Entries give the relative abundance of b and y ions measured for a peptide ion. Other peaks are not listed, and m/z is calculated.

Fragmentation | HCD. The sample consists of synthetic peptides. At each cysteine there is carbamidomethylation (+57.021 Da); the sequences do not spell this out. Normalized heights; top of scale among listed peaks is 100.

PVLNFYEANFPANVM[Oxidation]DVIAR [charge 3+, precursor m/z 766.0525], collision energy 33
175.119 23.7 <y1+>
197.128 32.6 <b2+>
246.156 19.1 <y2+>
310.213 16.7 <b3+>
359.240 18.8 <y3+>
424.255 26.8 <b4+>
458.309 31.5 <y4+>
551.290 52.0 <y10++>
571.324 35.4 <b5+>
573.336 30.8 <y5+>
624.824 9.8 <y11++>
717.364 6.4 <y13++>
720.371 47.7 <y6+>
734.387 16.7 <b6+>
819.439 18.2 <y7+>
863.417 38.5 <y15++>
863.430 38.5 <b7+>
933.482 37.0 <y8+>
934.467 34.9 <b8+>
1004.519 37.1 <y9+>
1048.510 34.5 <b9+>
1050.515 4.5 <y18++>
1101.572 100.0 <y10+>
1195.578 15.9 <b10+>
1248.641 3.4 <y11+>
1362.683 3.0 <y12+>

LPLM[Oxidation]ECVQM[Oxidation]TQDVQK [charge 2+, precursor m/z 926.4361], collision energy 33
147.113 78.1 <y1+>
211.144 100.0 <b2+>
275.171 71.2 <y2+>
324.228 40.6 <b3+>
374.240 31.6 <y3+>
471.264 35.4 <b4+>
489.267 39.4 <y4+>
600.306 30.4 <b5+>
617.325 30.7 <y5+>
718.373 36.2 <y6+>
865.408 25.1 <y7+>
1478.632 53.4 <b12+>

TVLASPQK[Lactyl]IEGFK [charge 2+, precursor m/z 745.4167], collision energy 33
147.113 61.0 <y1+>
201.123 13.0 <b2+>
294.181 100.0 <y2+>
314.207 28.1 <b3+>
351.203 14.7 <y3+>
385.245 13.9 <b4+>
472.277 34.1 <b5+>
569.329 78.0 <b6+>

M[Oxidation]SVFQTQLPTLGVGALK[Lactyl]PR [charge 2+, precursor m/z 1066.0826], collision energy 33
175.119 6.9 <y1+>
235.075 14.3 <b2+>
272.172 13.2 <y2+>
334.143 25.6 <b3+>
472.288 5.7 <y3+>
481.212 3.0 <b4+>
585.372 2.7 <y4+>
590.856 1.5 <y11++>
609.270 3.1 <b5+>
656.409 2.1 <y5+>
710.318 1.5 <b6+>
713.430 9.2 <y6+>
812.499 3.0 <y7+>
838.376 2.3 <b7+>
869.520 14.3 <y8+>
951.460 3.1 <b8+>
982.604 4.2 <y9+>
1083.652 4.0 <y10+>
1149.561 1.1 <b10+>
1180.705 100.0 <y11+>
1293.789 21.9 <y12+>
1421.848 12.3 <y13+>
1475.756 1.5 <b14+>
1522.895 15.5 <y14+>
1650.954 5.0 <y15+>
1798.022 4.3 <y16+>

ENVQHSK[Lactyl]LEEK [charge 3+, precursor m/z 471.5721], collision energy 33
147.113 67.3 <y1+>
244.093 15.3 <b2+>
259.645 2.5 <y4++>
276.155 77.2 <y2+>
403.219 2.9 <y6++>
405.198 30.7 <y3+>
471.748 79.6 <y7++>
518.282 42.1 <y4+>
535.777 5.9 <y8++>
585.312 27.2 <y9++>
642.333 6.4 <y10++>
718.398 29.0 <y5+>
805.430 100.0 <y6+>
942.489 44.7 <y7+>
1008.511 4.2 <b8+>
1070.548 3.5 <y8+>

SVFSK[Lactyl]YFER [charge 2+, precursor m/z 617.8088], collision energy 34
175.119 50.6 <y1+>
187.108 34.9 <b2+>
304.162 10.3 <y2+>
334.176 3.5 <b3+>
421.208 2.0 <b4+>
451.224 26.0 <y6++>
451.230 26.0 <y3+>
614.293 50.9 <y4+>
814.409 32.8 <y5+>
901.441 76.3 <y6+>
1048.510 100.0 <y7+>

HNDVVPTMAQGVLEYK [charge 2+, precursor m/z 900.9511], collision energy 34
147.113 25.6 <y1+>
252.109 58.4 <b2+>
310.176 31.7 <y2+>
367.136 49.7 <b3+>
439.219 14.0 <y3+>
466.204 81.9 <b4+>
483.229 3.6 <b9++>
547.258 6.5 <b10++>
552.303 26.7 <y4+>
565.273 70.1 <b5+>
575.769 19.8 <b11++>
662.326 34.1 <b6+>
708.393 21.6 <y6+>
763.373 6.3 <b7+>
836.451 5.4 <y7+>
894.414 7.8 <b8+>
907.488 11.8 <y8+>
1038.529 8.7 <y9+>
1093.510 6.3 <b10+>
1150.531 15.2 <b11+>
1236.629 100.0 <y11+>
1249.599 12.7 <b12+>
1335.698 18.4 <y12+>
1491.726 6.3 <b14+>
1549.793 7.8 <y14+>

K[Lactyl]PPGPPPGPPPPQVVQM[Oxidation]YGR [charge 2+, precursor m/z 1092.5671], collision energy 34
175.119 30.2 <y1+>
298.176 24.1 <b2+>
395.229 27.2 <b3+>
452.250 35.5 <b4+>
549.303 21.6 <b5+>
800.430 11.8 <b8+>
818.419 66.7 <y15++>
866.946 37.9 <y16++>
992.509 100.0 <y19++>
1384.704 22.0 <y12+>
1538.778 31.0 <y14+>
1635.831 17.1 <y15+>
1886.958 25.4 <y18+>

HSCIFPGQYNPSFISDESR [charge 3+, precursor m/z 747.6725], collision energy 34
175.119 27.1 <y1+>
225.098 13.9 <b2+>
262.151 15.0 <y2+>
323.144 5.1 <b5++>
385.129 4.7 <b3+>
391.194 20.3 <y3+>
498.213 31.2 <b4+>
506.221 4.3 <y4+>
519.249 7.4 <y9++>
545.742 3.8 <b9++>
593.253 38.1 <y5+>
645.281 76.7 <b5+>
706.337 23.7 <y6+>
799.356 11.4 <b7+>
853.405 31.2 <y7+>
927.414 29.0 <b8+>
940.437 22.9 <y8+>
1037.490 100.0 <y9+>
1090.477 7.6 <b9+>
1151.533 17.1 <y10+>
1204.520 11.7 <b10+>
1314.596 5.3 <y11+>

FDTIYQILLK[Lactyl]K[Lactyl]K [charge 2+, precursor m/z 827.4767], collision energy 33
147.113 25.7 <y1+>
263.103 100.0 <b2+>
347.229 66.5 <y2+>
364.150 77.2 <b3+>
547.345 67.5 <y3+>
660.429 42.4 <y4+>
773.513 47.3 <y5+>
881.440 4.7 <b7+>
886.597 26.8 <y6+>
1014.656 16.0 <y7+>
1177.719 27.8 <y8+>

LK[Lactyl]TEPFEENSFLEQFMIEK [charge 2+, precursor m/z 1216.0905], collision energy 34
147.113 19.1 <y1+>
276.155 15.0 <y2+>
314.207 100.0 <b2+>
389.239 17.2 <y3+>
415.255 35.9 <b3+>
795.407 14.6 <y6+>
1037.534 21.6 <y8+>
1078.516 17.8 <b17++>
1271.634 14.5 <y10+>

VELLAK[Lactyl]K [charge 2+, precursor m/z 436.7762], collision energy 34
147.113 41.5 <y1+>
229.118 100.0 <b2+>
342.202 6.6 <b3+>
347.229 81.5 <y2+>
418.266 85.3 <y3+>
531.350 56.3 <y4+>
644.434 71.4 <y5+>
773.477 30.9 <y6+>

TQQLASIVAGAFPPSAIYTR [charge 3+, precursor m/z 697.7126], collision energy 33
175.119 17.5 <y1+>
230.114 7.8 <b2+>
358.172 7.9 <b3+>
404.222 12.0 <y7++>
452.748 40.3 <y8++>
542.293 4.4 <b5+>
623.351 4.8 <y5+>
710.383 10.8 <y6+>
742.409 7.7 <b7+>
807.436 38.7 <y7+>
904.489 100.0 <y8+>
1051.557 13.0 <y9+>
1179.616 13.8 <y11+>
1250.653 8.9 <y12+>

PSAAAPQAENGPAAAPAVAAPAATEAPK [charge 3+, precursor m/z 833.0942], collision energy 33
147.113 12.3 <y1+>
185.092 4.7 <b2+>
244.166 16.7 <y2+>
256.129 7.3 <b3+>
315.203 7.2 <y3+>
327.166 19.5 <b4+>
392.714 10.0 <y8++>
398.203 54.1 <b5+>
444.245 4.8 <y4+>
495.256 6.8 <b6+>
545.293 6.9 <y5+>
597.330 11.7 <y13++>
616.330 9.2 <y6+>
623.315 12.5 <b7+>
687.367 4.5 <y7+>
694.352 10.8 <b8+>
784.420 100.0 <y8+>
823.394 14.4 <b9+>
855.457 39.3 <y9+>
926.494 46.0 <y10+>
937.437 8.1 <b10+>
994.459 25.3 <b11+>
1025.563 21.4 <y11+>
1096.600 8.4 <y12+>
1162.549 7.2 <b13+>
1193.652 82.4 <y13+>
1233.586 7.2 <b14+>
1264.690 6.0 <y14+>
1304.623 27.3 <b15+>